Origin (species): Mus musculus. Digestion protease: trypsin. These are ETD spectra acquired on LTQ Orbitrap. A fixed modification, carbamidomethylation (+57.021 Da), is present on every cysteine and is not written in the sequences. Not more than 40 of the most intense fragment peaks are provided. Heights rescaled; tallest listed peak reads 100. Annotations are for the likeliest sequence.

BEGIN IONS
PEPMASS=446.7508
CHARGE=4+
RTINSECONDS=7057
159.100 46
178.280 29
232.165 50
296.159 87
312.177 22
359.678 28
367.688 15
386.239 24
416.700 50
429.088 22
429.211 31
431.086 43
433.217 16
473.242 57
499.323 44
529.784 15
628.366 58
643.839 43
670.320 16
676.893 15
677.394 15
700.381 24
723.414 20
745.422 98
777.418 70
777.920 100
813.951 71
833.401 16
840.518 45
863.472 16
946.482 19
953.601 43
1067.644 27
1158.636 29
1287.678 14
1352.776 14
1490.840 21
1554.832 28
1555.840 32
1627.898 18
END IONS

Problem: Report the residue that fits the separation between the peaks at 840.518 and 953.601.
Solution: Gap: 113.083 | Match: leucine or isoleucine (L/I) | Residue mass: 113.084

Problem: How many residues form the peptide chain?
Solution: A total of 16 residues.

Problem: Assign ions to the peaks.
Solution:
  159.100 z1
  232.165 c2
  296.159 z2
  312.177 y2
  359.678 z6(2+)
  386.239 c4
  416.700 z7(2+)
  433.217 z3
  473.242 z8(2+)
  499.323 c5
  529.784 z9(2+)
  628.366 c6
  643.839 z11(2+)
  700.381 z12(2+)
  745.422 c14(2+)
  777.418 z14(2+)
  777.920 z14(2+) M+1
  813.951 c15(2+)
  833.401 z7+H
  840.518 c8
  946.482 z8+H
  953.601 c9
  1067.644 c10
  1158.636 z10+H
  1287.678 z11+H
  1352.776 c13
  1554.832 z14+H
  1555.840 z14+H M+1

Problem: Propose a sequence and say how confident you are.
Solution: TLGPLEVILNTPSHHR, 99%

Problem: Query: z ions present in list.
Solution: z1, z2, z3, z6, z7, z8, z9, z11, z12 and z14.

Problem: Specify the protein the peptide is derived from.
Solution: Alkylglycerol monooxygenase (Agmo, Q8BS35), residues 207 to 222.